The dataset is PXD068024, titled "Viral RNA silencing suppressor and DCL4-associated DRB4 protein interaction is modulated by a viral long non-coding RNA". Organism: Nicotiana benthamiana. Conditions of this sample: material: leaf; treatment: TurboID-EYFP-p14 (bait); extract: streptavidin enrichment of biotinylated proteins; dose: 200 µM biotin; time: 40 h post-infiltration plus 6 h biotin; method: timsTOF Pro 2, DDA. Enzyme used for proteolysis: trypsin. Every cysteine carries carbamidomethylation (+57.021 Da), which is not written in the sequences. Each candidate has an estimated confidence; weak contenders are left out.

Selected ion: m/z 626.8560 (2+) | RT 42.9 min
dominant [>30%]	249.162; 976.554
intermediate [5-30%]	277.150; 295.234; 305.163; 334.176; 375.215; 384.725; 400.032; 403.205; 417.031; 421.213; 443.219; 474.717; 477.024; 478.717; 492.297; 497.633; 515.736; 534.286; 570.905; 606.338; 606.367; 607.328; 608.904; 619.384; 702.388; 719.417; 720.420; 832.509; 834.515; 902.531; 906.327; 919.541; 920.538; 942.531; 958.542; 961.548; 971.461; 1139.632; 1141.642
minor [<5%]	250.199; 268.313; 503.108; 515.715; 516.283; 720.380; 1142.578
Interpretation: IYGSLLNAFVR (confidence 99%)
Formula: C59H93N15O15
Theoretical neutral mass: 1251.6976 Da
Precursor mass error: -0.1 ppm
Matched intensity: 55%
Backbone bonds with an ion: 7 of 10
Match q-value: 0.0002
Stretches of unproven order: A8-R11
Peak identities: {"y4": 492.297, "y5": 606.338, "y6": 719.417, "y7": 832.509, "y8": 919.541, "y9": 976.554, "y10": 1139.632, "b2": 277.150, "b3": 334.176, "b4": 421.213, "b5": 534.286, "y6-NH3": 702.388, "y9-H2O": 958.542, "b4-H2O": 403.205, "b5-H2O": 516.283, "a2": 249.162}